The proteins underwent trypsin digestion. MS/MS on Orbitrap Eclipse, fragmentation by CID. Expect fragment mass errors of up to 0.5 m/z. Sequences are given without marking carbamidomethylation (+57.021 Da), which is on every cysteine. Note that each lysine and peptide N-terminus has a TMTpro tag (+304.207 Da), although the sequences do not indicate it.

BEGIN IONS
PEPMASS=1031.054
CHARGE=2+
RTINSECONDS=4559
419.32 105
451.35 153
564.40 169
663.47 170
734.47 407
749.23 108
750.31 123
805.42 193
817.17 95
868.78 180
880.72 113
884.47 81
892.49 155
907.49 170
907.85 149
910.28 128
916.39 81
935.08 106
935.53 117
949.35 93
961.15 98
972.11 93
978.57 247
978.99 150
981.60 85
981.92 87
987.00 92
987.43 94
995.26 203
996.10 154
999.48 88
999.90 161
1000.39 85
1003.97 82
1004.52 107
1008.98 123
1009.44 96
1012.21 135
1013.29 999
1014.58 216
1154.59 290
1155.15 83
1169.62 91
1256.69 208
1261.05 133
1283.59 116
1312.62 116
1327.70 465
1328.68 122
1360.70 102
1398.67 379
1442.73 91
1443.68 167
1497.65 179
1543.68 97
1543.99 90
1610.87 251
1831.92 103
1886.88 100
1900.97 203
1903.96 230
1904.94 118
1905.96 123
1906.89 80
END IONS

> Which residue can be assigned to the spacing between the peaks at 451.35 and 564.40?
Observed difference: 113.05. Matching residue: leucine or isoleucine (L/I). Residue mass: 113.08.

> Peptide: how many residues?
The peptide has 13 residues.

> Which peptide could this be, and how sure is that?
NVTDASFDEDVLK (near certain)

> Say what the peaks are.
451.35: y1; 564.40: y2; 663.47: y3; 907.49: y5; 1169.62: y7; 1256.69: y8; 1327.70: y9; 1442.73: y10; 1543.68: y11; 419.32: b1; 734.47: b4; 805.42: b5; 892.49: b6; 1154.59: b8; 1283.59: b9; 1398.67: b10; 1497.65: b11; 1610.87: b12; 1328.68: y9 isotope

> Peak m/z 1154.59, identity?
The peak at m/z 1154.59 is assigned to b8, which represents the first 8 residues (NVTDASFD), charge 1+.

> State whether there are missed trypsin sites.
None present.

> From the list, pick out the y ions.
y1, y2, y3, y5, y7, y8, y9, y10 and y11.

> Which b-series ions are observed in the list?
b1, b4, b5, b6, b8, b9, b10, b11 and b12.